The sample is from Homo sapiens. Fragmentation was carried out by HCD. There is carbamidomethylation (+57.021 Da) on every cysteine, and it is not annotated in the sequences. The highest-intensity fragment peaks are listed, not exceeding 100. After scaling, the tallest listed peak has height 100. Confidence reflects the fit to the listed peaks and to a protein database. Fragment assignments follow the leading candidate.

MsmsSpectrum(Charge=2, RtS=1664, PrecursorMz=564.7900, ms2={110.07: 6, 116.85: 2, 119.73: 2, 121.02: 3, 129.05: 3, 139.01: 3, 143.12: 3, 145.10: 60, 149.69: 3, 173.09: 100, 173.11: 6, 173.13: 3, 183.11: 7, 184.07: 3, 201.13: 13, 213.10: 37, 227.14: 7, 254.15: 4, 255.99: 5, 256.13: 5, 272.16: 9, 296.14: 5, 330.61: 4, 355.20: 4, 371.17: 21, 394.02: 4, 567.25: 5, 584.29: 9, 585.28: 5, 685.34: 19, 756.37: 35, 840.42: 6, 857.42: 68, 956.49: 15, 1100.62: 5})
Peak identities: y2 (213.10), y4 (371.17), y6 (584.29), y7 (685.34), y8 (756.37), y9 (857.42), y10 (956.49), b2 (173.09), b3 (272.16), y6-NH3 (567.25), b3-H2O (254.15), b4-H2O (355.20), a2 (145.10), internal-VT-CO (173.13), internal-VT-H2O (183.11), internal-VT (201.13), internal-SAH (296.14), Imm-H (110.07)
Candidate: TAVTATNVSAHG, 99%
Mods: none; Calculated mass: 1127.5571 Da; Intensity explained: 86%; Source protein: Pre-B-cell leukemia transcription factor 1 (PBX1, P40424); Protein positions: 309-320; Organism: Homo sapiens; Neutral mass: 1127.565 Da; Stretches of unproven order: T1-A2, N7-V8, S9-A10, H11-G12